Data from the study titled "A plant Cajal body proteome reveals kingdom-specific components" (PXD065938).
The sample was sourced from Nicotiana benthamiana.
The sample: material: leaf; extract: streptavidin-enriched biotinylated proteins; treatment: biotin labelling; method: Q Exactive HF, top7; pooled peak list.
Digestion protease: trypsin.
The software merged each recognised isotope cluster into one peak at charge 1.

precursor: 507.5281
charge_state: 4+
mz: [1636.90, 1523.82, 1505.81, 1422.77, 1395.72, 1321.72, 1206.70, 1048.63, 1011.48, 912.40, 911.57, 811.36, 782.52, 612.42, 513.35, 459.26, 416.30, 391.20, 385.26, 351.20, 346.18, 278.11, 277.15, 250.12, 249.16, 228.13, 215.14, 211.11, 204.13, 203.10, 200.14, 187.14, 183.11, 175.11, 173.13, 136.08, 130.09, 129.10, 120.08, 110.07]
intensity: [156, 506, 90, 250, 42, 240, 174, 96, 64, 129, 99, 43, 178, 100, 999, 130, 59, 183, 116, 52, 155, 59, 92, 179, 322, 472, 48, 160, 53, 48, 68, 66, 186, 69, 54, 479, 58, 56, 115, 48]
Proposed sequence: LNYLTTDGTHEGLVPLRK
ID confidence: very high
Mass error: -0.7 ppm; Intensity explained: 82%; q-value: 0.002; Precursor neutral mass: 2026.083 Da
Peak assignments: y4 513.35 | y14 1523.82 | imm(Y) 136.08 | b2 228.13 | YL-CO internal 249.16 | y13 1422.77 | y12 1321.72 | b3 391.20 | NY-CO internal 250.12 | y7 782.52 | y11 1206.70 | b2-NH3 211.11 | y15 1636.90 | y5 612.42 | y8 911.57 | y9 1048.63 | YL internal 277.15 | y14-H2O 1505.81 | TT-CO internal 175.11 | a2 200.14 | LT-CO internal 187.14 | NY internal 278.11 | y3 416.30 | y1-NH3 130.09 | y1-H2O 129.10 | LT internal 215.14 | TT internal 203.10 | imm(H) 110.07